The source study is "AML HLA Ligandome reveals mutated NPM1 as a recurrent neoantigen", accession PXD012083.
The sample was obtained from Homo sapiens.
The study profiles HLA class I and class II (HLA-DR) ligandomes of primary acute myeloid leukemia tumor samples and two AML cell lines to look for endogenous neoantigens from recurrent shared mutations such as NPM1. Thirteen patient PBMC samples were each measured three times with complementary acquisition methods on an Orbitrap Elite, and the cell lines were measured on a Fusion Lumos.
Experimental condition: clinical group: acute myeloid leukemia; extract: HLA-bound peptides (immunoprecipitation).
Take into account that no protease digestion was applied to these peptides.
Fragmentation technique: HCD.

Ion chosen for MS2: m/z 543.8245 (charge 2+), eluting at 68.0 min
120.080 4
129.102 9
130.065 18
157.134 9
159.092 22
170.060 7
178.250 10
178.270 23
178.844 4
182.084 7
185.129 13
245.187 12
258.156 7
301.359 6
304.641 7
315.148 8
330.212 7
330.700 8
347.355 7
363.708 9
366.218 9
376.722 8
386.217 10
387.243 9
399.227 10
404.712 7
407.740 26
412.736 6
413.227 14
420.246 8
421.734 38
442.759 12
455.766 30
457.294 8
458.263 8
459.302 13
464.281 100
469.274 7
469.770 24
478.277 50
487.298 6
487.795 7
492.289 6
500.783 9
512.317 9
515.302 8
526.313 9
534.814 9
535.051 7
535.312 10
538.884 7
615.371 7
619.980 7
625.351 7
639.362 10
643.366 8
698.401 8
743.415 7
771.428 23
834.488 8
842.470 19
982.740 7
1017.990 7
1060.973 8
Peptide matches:
#1 TRAKWQALL (confidence 0.98)
Modified residues: none | Chemical formula: C50H83N15O12 | Mass error: -0.1 ppm | Backbone bonds with an ion: 6 of 8 | Source protein: Interleukin-17 receptor A (IL17RA, Q96F46) | Protein positions: 451-459 | Order not fixed by the main ion series: T1-R2, A3-K4
Assignments: {"y2": 245.187, "b2": 258.156, "b4": 457.294, "b5": 643.366, "b6": 771.428, "b6²⁺": 386.217, "b7": 842.470, "b7²⁺": 421.734, "b8²⁺": 478.277, "b5-H2O": 625.351, "b7-H2O²⁺": 412.736, "b7-NH3²⁺": 413.227, "b8-H2O²⁺": 469.274, "b8-NH3²⁺": 469.770, "a5": 615.371, "p-H2O²⁺": 534.814, "p-NH3²⁺": 535.312, "W immonium": 159.092}